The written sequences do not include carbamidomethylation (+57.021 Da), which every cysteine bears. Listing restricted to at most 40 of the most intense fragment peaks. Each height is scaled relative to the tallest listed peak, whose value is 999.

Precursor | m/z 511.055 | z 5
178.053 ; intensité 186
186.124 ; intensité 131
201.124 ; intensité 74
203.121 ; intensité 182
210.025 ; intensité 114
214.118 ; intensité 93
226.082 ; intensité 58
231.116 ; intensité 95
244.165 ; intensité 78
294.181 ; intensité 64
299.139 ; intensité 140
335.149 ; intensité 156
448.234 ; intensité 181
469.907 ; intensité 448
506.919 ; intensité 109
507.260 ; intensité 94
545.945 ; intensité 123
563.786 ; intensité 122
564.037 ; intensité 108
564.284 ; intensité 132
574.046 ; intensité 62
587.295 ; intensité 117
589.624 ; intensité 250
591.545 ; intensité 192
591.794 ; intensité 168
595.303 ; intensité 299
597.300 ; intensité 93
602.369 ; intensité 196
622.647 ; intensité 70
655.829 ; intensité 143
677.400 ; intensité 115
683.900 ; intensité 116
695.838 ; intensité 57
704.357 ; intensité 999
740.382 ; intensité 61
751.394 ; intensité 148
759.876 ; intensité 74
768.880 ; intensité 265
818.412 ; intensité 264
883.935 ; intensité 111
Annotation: 335.149 -> y2 | 448.234 -> y3 | 595.303 -> y4 | 751.394 -> y6 | 655.829 -> y10²⁺ | 704.357 -> y11²⁺ | 469.907 -> y11³⁺ | 768.880 -> y12²⁺ | 818.412 -> y13²⁺ | 545.945 -> y13³⁺ | 883.935 -> y14²⁺ | 589.624 -> y14³⁺ | 622.647 -> y15³⁺ | 695.838 -> y11-NH3²⁺ | 759.876 -> y12-H2O²⁺ | 186.124 -> GK internal | 203.121 -> VM-CO internal | 214.118 -> NV internal | 231.116 -> VM internal
Candidates, best first:
- GNQSGKNVMVEPHRHEGVFICR	0.99
Modifications: only the fixed ones | Theoretical neutral mass: 2550.2332 Da | Backbone bonds with an ion: 10 of 21 | Species: Mus musculus | Observed mass: 2550.239 Da | Stretches of unproven order: G1-N7, H13-E16, G17-V18, C21-R22

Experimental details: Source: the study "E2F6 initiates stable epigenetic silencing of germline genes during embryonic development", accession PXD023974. The sample comes from Mus musculus. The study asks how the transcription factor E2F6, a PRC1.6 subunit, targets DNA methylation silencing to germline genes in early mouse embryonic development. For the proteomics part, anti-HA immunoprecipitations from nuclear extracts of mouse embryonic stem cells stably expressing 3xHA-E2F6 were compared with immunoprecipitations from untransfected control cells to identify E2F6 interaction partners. Conditions of this sample: strain: E14TG2a embryonic stem cells; material: nuclear extract; genotype: 3xHA-E2F6 expressing; treatment: anti-HA immunoprecipitation. The instrument in this experiment was Q Exactive Plus.